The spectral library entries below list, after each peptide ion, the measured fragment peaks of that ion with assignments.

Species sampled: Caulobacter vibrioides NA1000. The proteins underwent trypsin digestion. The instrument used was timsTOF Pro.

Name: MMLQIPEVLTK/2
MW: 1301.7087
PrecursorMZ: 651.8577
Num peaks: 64
235.091 2 a2
236.099 2
242.147 9 internal-LQ
242.155 2
263.078 4
263.087 5 b2
326.169 9 internal-PEV
328.188 3
339.197 2
343.231 3 y3-18
355.229 2
356.162 4
358.247 2
373.187 2 internal-MLQ
376.173 5 b3
393.196 4
400.755 2
402.189 2
411.265 2
423.304 2
439.239 4
439.256 6 internal-IPEV
441.249 3
458.282 4
460.306 2 y4
476.225 2
476.242 2
486.272 4 internal-MLQI
487.210 2 b4-17
503.299 2
504.227 24 b4
504.294 2
512.309 2 y9-17^2+
512.802 5
520.820 5 y9^2+
522.286 5
535.313 2
540.302 5 internal-PEVLT
542.304 2
550.289 2
572.297 2
589.322 3 a5
591.323 2
594.828 2
617.315 12 b5
617.324 7
628.365 2
643.346 2 parent-17^2+
654.387 2
680.393 2
686.408 100 y6
688.931 2
765.414 2
799.494 35 y7
800.404 2
801.517 2
909.538 2 y8-18
910.529 12 y8-17
927.546 28 y8
927.596 2
942.473 2 b8
1040.631 37 y9
1171.679 2 y10
1172.668 2
Conf.: firm, 99%

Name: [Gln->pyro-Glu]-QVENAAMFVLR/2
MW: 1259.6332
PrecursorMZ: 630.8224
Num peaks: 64
226.079 3
237.122 3
244.089 8
252.094 3
272.177 3
288.201 8 y2
297.121 3
298.108 3
315.128 8 internal-ENA
323.130 6
340.149 8 b3
369.149 3
379.189 3
386.716 4
387.171 5
387.270 16 y3
389.283 3
409.178 8
409.221 4
426.196 12 a4
435.215 4
436.180 3 b4-18
437.161 6 b4-17
444.224 4
450.204 3
451.186 2
454.194 8 b4
454.207 5
456.171 6
480.201 3
480.215 5
488.215 3
490.250 2
507.224 4 b5-18
508.207 7 b5-17
508.262 2
517.312 3 y4-17
525.212 3
525.232 88 b5
533.237 4
534.342 51 y4
536.343 26
543.787 3
551.235 5
555.757 2
579.241 6 b6-17
596.265 29 b6
634.295 2
665.379 100 y5
665.401 4
675.361 3
692.264 3
710.270 2 b7-17
728.289 2
728.312 4
736.416 97 y6
746.416 10
790.448 4
806.444 3
807.454 26 y7
818.527 3
921.492 38 y8
1050.534 3 y9
1242.620 17
Conf.: firm, 99%

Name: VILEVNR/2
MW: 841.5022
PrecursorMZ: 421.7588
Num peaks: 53
215.136 3
244.091 3
247.150 4
257.122 2
287.801 2
288.107 2
325.149 2
337.153 2
343.853 1
354.183 2
356.218 3 internal-ILE
368.826 4
371.199 3 y3-17
380.822 3
386.816 2
388.233 14 y3
406.745 3
411.219 3
428.250 2
452.724 4
455.285 2 b4
460.269 2
462.238 2
500.247 2 y4-17
517.272 48 y4
518.291 3
532.294 3
534.283 1
546.293 3
551.334 3
553.191 2
556.164 2
570.324 2
571.198 1
581.328 3
613.324 6 y5-17
617.329 2
617.396 2
630.356 100 y5
630.393 2
631.387 2
632.382 2
648.181 1
653.315 2
659.384 2
661.345 2
672.312 2
674.362 2
725.431 4 y6-18
726.407 5 y6-17
727.447 2
743.440 30 y6
745.405 1
Conf.: firm, 99%